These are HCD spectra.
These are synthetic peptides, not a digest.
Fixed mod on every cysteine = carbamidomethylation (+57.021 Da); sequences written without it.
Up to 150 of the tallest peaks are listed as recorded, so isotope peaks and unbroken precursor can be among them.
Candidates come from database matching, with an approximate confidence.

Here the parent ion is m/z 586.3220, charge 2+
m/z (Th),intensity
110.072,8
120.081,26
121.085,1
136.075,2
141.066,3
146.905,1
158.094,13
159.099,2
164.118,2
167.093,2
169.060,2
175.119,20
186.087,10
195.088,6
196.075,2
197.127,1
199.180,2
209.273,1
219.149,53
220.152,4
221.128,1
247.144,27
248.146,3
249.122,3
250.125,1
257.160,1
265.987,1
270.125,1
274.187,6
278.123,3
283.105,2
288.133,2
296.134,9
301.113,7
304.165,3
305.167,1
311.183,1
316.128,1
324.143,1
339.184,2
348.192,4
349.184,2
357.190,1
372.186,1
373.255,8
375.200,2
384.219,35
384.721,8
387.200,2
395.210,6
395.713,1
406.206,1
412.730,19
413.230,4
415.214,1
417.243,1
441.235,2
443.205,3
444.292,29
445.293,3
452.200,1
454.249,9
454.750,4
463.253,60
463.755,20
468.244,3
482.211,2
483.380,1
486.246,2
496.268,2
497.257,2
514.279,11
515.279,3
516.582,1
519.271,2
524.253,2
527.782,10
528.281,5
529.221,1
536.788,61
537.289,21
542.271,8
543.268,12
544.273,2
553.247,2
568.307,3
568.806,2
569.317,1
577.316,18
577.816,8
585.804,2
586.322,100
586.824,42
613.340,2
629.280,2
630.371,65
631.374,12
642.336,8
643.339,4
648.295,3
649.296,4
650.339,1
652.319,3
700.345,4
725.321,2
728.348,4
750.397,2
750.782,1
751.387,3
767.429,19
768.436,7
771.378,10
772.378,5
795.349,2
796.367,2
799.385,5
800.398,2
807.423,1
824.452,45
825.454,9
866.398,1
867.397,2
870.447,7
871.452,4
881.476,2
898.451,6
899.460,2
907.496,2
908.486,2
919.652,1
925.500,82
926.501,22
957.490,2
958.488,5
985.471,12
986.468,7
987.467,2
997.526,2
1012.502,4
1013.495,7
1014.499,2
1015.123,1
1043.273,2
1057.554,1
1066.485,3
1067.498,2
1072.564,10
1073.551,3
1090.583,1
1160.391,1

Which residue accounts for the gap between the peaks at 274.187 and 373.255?
The gap equals 99.068 and corresponds to valine (V), which has a residue mass of 99.068.

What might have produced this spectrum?
VFTGHWAVVR
ID confidence: 99%

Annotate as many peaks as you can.
110.072 (imm. H), 120.081 (imm. F), 121.085 (imm. F 13C), 158.094 (y1-NH3+), 159.099 (y1-NH3+ 13C), 167.093 (internal-GH-CO), 175.119 (y1+), 195.088 (internal-GH), 219.149 (a2+), 220.152 (a2+ 13C), 221.128 (internal-FT-CO), 247.144 (b2+), 248.146 (b2+ 13C), 249.122 (internal-FT), 250.125 (internal-FT 13C), 257.160 (y2-NH3+), 274.187 (y2+), 278.123 (internal-TGH-H2O), 296.134 (internal-TGH), 324.143 (internal-HW), 348.192 (b3+), 357.190 (internal-WAV), 373.255 (y3+), 384.219 (y6++), 384.721 (y6++ 13C), 387.200 (b4-H2O+), 412.730 (y7++), 413.230 (y7++ 13C), 443.205 (internal-FTGH), 444.292 (y4+), 445.293 (y4+ 13C), 454.249 (y8-H2O++), 454.750 (y8-H2O++ 13C), 463.253 (y8++), 463.755 (y8++ 13C), 482.211 (internal-TGHW), 514.279 (a5+), 515.279 (a5+ 13C), 527.782 (y9-H2O++), 528.281 (y9-H2O++ 13C), 536.788 (y9++), 537.289 (y9++ 13C), 542.271 (b5+), 577.316 (precursor-H2O++), 577.816 (precursor-H2O++ 13C), 586.322 (precursor++), 586.824 (precursor++ 13C), 613.340 (y5-NH3+), 630.371 (y5+), 631.374 (y5+ 13C), 728.348 (b6+), 750.397 (y6-NH3+), 767.429 (y6+), 768.436 (y6+ 13C), 799.385 (b7+), 807.423 (y7-NH3+), 824.452 (y7+), 825.454 (y7+ 13C), 898.451 (b8+), 899.460 (b8+ 13C), 907.496 (y8-H2O+), 925.500 (y8+), 926.501 (y8+ 13C), 997.526 (b9+), 1072.564 (y9+)

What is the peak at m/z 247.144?
It is b2+ at m/z 247.144: the first 2 residues (VF), charge 1+.